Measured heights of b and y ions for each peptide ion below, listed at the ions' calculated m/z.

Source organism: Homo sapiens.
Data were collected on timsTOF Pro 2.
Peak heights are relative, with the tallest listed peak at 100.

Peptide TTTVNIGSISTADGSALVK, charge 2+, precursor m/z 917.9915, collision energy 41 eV
* "246.181","64" y2
* "304.150","17" b3
* "403.219","100" b4
* "517.262","32" b5
* "574.356","14" y6
* "630.346","91" b6
* "687.367","16" b7
* "689.383","36" y7
* "760.420","14" y8
* "861.468","59" y9
* "887.483","36" b9
* "948.500","94" y10
* "1061.584","14" y11
* "1148.616","14" y12
* "1205.637","90" y13
* "1318.721","16" y14
* "1432.764","39" y15
* "1476.718","57" b16
* "1688.870","33" b18

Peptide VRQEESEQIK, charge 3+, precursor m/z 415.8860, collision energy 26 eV
* "256.177","14" b2
* "260.197","38" y2
* "384.235","28" b3
* "388.255","62" y3
* "431.711","14" y7²⁺
* "513.278","75" b4
* "517.298","30" y4
* "573.791","30" y9²⁺
* "604.330","100" y5
* "642.321","14" b5
* "733.373","75" y6
* "858.395","62" b7

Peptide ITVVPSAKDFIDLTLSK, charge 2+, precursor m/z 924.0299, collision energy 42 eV
* "215.139","100" b2
* "234.145","40" y2
* "314.207","43" b3
* "347.229","37" y3
* "413.276","56" b4
* "448.277","62" y4
* "561.361","57" y5
* "597.361","43" b6
* "668.398","25" b7
* "676.388","44" y6
* "789.472","50" y7
* "911.520","26" b9
* "936.540","13" y8
* "1051.567","15" y9
* "1171.672","60" b11
* "1179.662","38" y10
* "1286.699","42" b12
* "1337.731","30" y12
* "1399.783","52" b13
* "1434.784","70" y13
* "1500.831","43" b14
* "1533.852","26" y14

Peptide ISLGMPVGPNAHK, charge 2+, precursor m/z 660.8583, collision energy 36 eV
* "284.172","19" y2
* "314.207","7" b3
* "355.209","28" y3
* "371.229","33" b4
* "469.252","8" y4
* "566.305","67" y5
* "623.326","100" y6
* "722.394","56" y7
* "819.447","91" y8
* "950.488","29" y9
* "1007.509","36" y10
* "1120.593","49" y11
* "1207.625","8" y12

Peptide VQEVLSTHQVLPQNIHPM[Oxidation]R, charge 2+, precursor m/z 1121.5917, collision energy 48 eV
* "669.350","23" y5
* "1008.504","26" y8
* "1121.588","100" y9
* "1121.595","93" b10
* "1220.657","41" y10
* "1573.833","9" b14

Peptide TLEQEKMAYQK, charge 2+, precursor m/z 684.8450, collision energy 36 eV
* "275.171","14" y2
* "344.182","72" b3
* "438.235","33" y3
* "509.272","65" y4
* "601.283","50" b5
* "640.312","27" y5
* "768.407","35" y6
* "860.418","100" b7
* "897.450","26" y7
* "931.455","14" b8
* "1154.551","65" y9
* "1222.577","86" b10

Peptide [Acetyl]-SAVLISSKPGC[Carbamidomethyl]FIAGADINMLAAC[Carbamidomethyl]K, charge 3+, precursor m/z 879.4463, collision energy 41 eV
* "307.143","61" y2
* "378.181","26" y3
* "449.218","71" y4
* "518.252","42" y9²⁺
* "562.302","27" y5
* "613.356","52" b6
* "617.800","100" y12²⁺
* "674.342","12" y13²⁺
* "693.342","71" y6
* "700.388","11" b7
* "807.385","31" y7
* "904.928","37" y17²⁺
* "920.469","51" y8
* "968.976","38" y18²⁺
* "1012.492","50" y19²⁺
* "1035.496","46" y9
* "1056.008","96" y20²⁺
* "1094.561","11" b21²⁺
* "1106.533","12" y10
* "1112.550","22" y21²⁺
* "1163.555","63" y11
* "1165.598","48" b23²⁺
* "1169.092","60" y22²⁺
* "1218.626","68" y23²⁺
* "1234.592","79" y12
* "1494.744","13" y14

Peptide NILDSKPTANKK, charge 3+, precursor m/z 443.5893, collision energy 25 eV
* "281.171","16" y5²⁺
* "329.698","30" y6²⁺
* "389.251","28" y3
* "437.261","63" y8²⁺
* "460.288","8" y4
* "494.775","47" y9²⁺
* "551.317","89" y10²⁺
* "561.336","35" y5
* "607.859","16" y11²⁺
* "658.388","100" y6
* "786.483","41" y7
* "873.515","27" y8
* "988.542","22" y9

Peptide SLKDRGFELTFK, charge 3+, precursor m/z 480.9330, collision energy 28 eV
* "294.181","100" y2
* "467.243","100" b8²⁺
* "499.277","61" y8²⁺
* "508.313","28" y4
* "523.785","45" b9²⁺
* "556.790","48" y9²⁺
* "620.838","47" y10²⁺
* "637.356","36" y5
* "677.380","59" y11²⁺
* "804.436","25" b7
* "933.479","16" b8
* "1112.573","12" y9
* "1147.611","12" b10